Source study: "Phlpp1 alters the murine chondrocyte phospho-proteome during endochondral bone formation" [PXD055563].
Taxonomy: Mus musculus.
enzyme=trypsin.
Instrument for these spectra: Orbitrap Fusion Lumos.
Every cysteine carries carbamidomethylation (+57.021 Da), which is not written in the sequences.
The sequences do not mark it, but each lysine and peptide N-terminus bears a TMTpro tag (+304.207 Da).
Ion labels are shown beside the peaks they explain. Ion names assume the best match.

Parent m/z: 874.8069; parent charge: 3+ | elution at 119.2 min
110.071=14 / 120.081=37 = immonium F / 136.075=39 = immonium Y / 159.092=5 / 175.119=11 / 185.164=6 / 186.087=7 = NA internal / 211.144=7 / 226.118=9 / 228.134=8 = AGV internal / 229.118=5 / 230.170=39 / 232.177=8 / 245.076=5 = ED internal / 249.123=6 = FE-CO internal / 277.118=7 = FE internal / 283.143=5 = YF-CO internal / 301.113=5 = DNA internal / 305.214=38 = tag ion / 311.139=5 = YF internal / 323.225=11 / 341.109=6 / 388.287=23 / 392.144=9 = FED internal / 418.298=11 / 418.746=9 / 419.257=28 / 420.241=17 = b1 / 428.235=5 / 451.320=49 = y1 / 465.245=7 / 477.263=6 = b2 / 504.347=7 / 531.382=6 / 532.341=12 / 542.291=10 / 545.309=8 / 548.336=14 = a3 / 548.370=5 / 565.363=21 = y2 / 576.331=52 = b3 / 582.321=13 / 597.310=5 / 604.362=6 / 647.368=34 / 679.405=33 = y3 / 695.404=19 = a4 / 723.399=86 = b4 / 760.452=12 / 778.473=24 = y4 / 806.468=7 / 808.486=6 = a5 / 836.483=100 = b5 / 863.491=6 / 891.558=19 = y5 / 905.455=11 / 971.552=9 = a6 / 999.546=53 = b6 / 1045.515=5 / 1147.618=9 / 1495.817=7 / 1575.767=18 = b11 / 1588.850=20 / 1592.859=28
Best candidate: DGVFLYFEDNAGVIVNNK
Assignment confidence: almost certain
Share of listed intensity explained: 63%
Bonds covered: 12 of 17
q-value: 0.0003
Protein match: Large ribosomal subunit protein uL14 (Rpl23, P62830)
Observed mass: 2621.399 Da
Order not fixed by the main ion series: F7-A11, G12-V13